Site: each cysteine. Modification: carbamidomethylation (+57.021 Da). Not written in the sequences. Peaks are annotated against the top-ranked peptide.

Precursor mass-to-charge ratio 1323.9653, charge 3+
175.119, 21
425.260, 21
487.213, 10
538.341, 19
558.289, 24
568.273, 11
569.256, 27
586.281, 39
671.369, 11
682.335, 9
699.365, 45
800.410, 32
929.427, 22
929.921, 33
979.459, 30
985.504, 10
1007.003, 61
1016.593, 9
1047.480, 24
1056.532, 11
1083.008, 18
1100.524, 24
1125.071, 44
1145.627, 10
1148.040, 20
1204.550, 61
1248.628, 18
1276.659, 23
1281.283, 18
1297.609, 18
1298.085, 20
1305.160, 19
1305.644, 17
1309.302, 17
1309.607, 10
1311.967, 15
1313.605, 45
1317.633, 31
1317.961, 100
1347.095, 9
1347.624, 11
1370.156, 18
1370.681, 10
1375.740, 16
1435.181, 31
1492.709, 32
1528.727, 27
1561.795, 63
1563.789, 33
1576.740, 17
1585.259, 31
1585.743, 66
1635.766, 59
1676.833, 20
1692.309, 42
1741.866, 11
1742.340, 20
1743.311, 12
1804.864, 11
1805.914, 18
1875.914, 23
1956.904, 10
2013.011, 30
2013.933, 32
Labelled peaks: y1 175.12 | y3 425.26 | y4 538.34 | y8 1016.59 | y9 1145.63 | y10 1276.66 | y11 1375.74 | y13 1561.80 | y14 1676.83 | y15 1804.86 | y16 1875.91 | y17 2013.01 | y17^2+ 1007.00 | y18^2+ 1056.53 | y19^2+ 1125.07 | y22^2+ 1305.16 | y24^2+ 1435.18 | y25^2+ 1492.71 | y27^2+ 1585.26 | y28^2+ 1635.77 | y29^2+ 1692.31 | y30^2+ 1741.87 | b4 487.21 | b5 586.28 | b6 699.37 | b7 800.41 | b9 985.50 | b10 1100.52 | b16^2+ 929.43 | b17 1956.90 | b18^2+ 1047.48 | b19^2+ 1083.01 | b21^2+ 1204.55 | b24^2+ 1347.10 | y27-NH3^2+ 1576.74 | b5-H2O 568.27 | b5-NH3 569.26 | b6-NH3 682.34 | a5 558.29 | a6 671.37 | prec-H2O^3+ 1317.63 | prec-NH3^3+ 1317.96 | b16^2+ 13C 929.92
First choice: KDNEVLTNADMENFVHVHAQDGEVMEYTTILHLR with an M+1 precursor
Conf.: 90%
Close rivals: -
PTMs: none
Chemical formula: C171H266N48O57S2
Theoretical neutral mass: 3967.8833 Da
Cleavages seen: 21 of 33
Source protein: Leucine-rich repeats and immunoglobulin-like domains protein 1 (LRIG1, Q96JA1)

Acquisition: The sample material stems from Homo sapiens. Protease: trypsin. The technique used to fragment the peptides was HCD.